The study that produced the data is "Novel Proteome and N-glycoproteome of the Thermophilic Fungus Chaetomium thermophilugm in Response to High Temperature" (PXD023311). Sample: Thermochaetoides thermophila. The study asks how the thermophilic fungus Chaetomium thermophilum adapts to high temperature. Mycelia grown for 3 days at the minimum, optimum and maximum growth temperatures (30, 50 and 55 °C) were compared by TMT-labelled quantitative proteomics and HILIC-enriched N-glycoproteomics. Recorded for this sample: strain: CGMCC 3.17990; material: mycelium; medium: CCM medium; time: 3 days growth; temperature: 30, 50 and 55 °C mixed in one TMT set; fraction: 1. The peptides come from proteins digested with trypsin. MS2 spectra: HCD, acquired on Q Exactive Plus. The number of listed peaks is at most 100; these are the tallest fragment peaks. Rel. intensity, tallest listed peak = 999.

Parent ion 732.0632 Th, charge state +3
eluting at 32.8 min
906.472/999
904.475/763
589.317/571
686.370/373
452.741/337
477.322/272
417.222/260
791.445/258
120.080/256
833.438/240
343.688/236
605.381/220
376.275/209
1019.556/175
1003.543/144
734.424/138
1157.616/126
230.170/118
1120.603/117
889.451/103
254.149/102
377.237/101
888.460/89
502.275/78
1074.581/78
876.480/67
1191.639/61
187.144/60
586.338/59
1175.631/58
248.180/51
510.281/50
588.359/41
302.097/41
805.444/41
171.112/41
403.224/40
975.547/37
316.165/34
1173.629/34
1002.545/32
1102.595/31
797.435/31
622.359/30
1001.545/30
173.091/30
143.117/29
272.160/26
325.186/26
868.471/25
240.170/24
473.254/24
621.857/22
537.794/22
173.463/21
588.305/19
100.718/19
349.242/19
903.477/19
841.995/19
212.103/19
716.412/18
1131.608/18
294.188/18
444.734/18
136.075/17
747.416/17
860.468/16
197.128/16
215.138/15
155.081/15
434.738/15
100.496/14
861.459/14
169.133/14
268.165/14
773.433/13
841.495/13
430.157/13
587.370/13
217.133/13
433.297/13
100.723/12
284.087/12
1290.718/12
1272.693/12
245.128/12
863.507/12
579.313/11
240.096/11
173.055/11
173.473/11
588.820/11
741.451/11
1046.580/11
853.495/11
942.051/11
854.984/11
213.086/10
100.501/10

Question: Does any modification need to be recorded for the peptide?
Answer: Yes - a TMT 6/10/11-plex tag on the N-terminus, deamidation on N11 and a TMT 6/10/11-plex tag on K16.

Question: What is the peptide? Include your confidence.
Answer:
- [TMT6plex]-FPDPFAVATIN[Deamidated]GEQTK[TMT6plex], 99%

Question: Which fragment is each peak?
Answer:
y1+	376.28
y2+	477.32
y3+	605.38
y4+	734.42
y5+	791.45
y6+	906.47
y7+	1019.56
y7++	510.28
y8+	1120.60
y9+	1191.64
y10+	1290.72
b1+	377.24
b3+	589.32
b4+	686.37
b5+	833.44
b6+	904.48
b7+	1003.54
b8+	1074.58
b9+	1175.63
y3-H2O+	587.37
y3-NH3+	588.36
y3-H2O++	294.19
y4-H2O+	716.41
y5-H2O+	773.43
y6-H2O+	888.46
y6-NH3+	889.45
y6-H2O++	444.73
y7-H2O+	1001.55
y8-H2O+	1102.60
y9-H2O+	1173.63
y10-H2O+	1272.69
b9-H2O+	1157.62
a1+	349.24
a5+	805.44
a6+	876.48
a7+	975.55
a8+	1046.58
AV-CO internal	143.12
AT-H2O internal	155.08
AV internal	171.11
N[Deamidated]G internal	173.06
AT internal	173.09
TI-CO internal	187.14
TI-H2O internal	197.13
PD internal	213.09
TI internal	215.14
PF-CO internal	217.13
PF internal	245.13
VAT-H2O internal	254.15
VAT internal	272.16
N[Deamidated]GE-H2O internal	284.09
N[Deamidated]GE internal	302.10
PFA internal	316.17
N[Deamidated]GEQ internal	430.16
Imm-F	120.08
intact tag	230.17
y7-H2O+ iso1	1002.55

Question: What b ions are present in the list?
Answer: b1, b3, b4, b5, b6, b7, b8 and b9.

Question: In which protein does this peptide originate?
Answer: E3 ubiquitin-protein ligase RSP5 (RSP5, G0S9J5, Chaetomium thermophilum), residues 34 to 49.